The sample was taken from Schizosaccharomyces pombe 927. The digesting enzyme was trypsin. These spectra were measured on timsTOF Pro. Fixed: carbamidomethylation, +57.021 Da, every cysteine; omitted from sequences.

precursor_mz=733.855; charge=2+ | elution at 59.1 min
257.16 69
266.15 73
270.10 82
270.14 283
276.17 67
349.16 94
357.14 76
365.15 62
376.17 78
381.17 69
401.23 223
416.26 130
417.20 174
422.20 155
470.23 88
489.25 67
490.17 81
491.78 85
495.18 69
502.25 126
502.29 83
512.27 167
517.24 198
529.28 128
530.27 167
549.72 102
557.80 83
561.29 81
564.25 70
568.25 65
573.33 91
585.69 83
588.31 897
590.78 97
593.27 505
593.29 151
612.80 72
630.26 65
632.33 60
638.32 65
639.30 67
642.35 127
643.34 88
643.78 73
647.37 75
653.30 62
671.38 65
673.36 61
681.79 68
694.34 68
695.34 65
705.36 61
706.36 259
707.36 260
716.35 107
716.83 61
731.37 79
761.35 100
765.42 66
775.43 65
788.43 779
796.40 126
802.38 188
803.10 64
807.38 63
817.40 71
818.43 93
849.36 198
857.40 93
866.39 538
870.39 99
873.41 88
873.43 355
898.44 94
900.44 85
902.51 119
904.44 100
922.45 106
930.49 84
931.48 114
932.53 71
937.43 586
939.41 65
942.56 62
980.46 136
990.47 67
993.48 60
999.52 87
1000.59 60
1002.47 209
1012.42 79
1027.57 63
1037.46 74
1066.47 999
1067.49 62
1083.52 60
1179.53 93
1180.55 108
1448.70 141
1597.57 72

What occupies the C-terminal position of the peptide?
K (lysine).

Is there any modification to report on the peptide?
Yes. Mods: oxidation on M11.

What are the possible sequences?
1. SSLLEACLGNM[Oxidation]QK, probability 0.99

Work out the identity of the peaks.
257.16 y2-18 | 270.14 b3-18 | 401.23 b4 | 422.20 y3 | 512.27 b5-18 | 529.28 y5-64 | 593.27 y5 | 642.35 y6-64 | 706.36 y6 | 761.35 b7 | 802.38 y7-64 | 849.36 y7-17 | 866.39 y7 | 937.43 y8 | 1002.47 y9-64 | 1066.47 y9 | 1179.53 y10

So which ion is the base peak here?
mz=1066.47; ion=y9; description=the last 9 residues (EACLGNMQK), charge 1+

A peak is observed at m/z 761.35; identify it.
The peak at m/z 761.35 is b7: the first 7 residues (SSLLEAC), charge 1+.

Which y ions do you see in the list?
y3, y5, y6, y7, y8, y9 and y10.